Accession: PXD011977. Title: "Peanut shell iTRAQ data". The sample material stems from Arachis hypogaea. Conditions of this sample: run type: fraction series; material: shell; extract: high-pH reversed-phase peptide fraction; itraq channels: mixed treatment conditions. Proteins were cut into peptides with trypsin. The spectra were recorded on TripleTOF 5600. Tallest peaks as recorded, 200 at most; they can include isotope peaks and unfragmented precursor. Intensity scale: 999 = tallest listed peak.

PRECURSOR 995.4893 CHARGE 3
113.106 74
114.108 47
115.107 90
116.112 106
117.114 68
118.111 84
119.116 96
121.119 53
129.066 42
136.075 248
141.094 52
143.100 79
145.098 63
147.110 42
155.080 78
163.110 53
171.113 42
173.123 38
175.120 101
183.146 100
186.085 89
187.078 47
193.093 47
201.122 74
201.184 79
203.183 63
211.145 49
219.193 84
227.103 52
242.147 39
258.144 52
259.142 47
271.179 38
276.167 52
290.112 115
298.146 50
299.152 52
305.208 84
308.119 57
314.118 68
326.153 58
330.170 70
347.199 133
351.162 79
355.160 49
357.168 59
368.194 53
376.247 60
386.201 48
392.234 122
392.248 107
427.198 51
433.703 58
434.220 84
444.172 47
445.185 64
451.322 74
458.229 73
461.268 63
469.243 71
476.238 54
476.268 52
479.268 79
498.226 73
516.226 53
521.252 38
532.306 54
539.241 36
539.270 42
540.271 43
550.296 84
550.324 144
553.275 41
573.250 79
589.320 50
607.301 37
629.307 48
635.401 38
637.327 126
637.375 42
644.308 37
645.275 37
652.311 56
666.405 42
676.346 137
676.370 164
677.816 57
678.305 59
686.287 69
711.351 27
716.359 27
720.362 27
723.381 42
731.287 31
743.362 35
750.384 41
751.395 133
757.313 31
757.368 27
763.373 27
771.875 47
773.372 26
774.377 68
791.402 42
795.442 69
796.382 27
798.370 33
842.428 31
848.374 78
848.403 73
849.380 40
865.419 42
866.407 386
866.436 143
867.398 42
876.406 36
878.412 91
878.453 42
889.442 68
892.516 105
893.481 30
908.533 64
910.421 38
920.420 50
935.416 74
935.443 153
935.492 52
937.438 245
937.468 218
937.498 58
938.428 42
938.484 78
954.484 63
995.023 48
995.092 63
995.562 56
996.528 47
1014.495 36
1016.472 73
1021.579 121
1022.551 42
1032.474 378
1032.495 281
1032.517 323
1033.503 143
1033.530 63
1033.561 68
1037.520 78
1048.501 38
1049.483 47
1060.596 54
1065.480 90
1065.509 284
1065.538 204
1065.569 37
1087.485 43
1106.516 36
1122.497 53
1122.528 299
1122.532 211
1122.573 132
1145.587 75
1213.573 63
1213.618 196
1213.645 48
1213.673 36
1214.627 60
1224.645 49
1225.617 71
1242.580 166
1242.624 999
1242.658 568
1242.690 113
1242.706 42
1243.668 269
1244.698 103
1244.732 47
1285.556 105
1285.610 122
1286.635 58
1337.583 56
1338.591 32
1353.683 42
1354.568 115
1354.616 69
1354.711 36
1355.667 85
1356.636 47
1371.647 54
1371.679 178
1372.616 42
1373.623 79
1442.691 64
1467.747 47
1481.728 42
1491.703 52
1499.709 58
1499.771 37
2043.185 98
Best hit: [iTRAQ8plex]-SSASNDAQGYSLGAEPLPGSDSIEATR (99%)
Modifications: an iTRAQ 8-plex tag on the N-terminus; Explained intensity: 40%; Bonds covered: 25 of 26; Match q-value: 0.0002
Annotated peaks:
y12 1242.624
b6 866.407
b8 1065.509
y10 1032.495
Imm-Y 136.075
b7 937.438
b9 1122.532
y13 1371.679
y6 676.370
y9 935.443
b3 550.324
y10 isotope 1033.503
y3 347.199
b5 751.395
b10 1285.610
b1 392.248
tag reporter 116.112
y1 175.120
tag reporter 119.116
y8 878.412
tag reporter 115.107
tag reporter 118.111
b2 479.268
internal PG 155.080
a8 1037.520
y11 1145.587
tag reporter 113.106
internal SL 201.122
y4-18 458.229
b6-18 848.403
y12-17 1225.617
y6-17^2+ 330.170
b11-18 1354.616
tag reporter 117.114
y7-17 774.377
y14 1442.691
b2-18 461.268
y15 1499.709
y13-17^2+ 677.816
b3-18 532.306
y4 476.238
tag reporter 121.119
internal SLG 258.144
y2 276.167
internal EP 227.103
b7-17 920.420
y5 589.320
internal GAEP 355.160
internal PL 211.145
tag reporter 114.108
y2-17 259.142
internal PGSDS 444.172
internal GA 129.066
y13-18 1353.683
b11 1372.616
y15-18 1481.728
y7 791.402
internal LG 171.113
y15^2+ 750.384
b8-17 1048.501
y10-18 1014.495
y7-18 773.372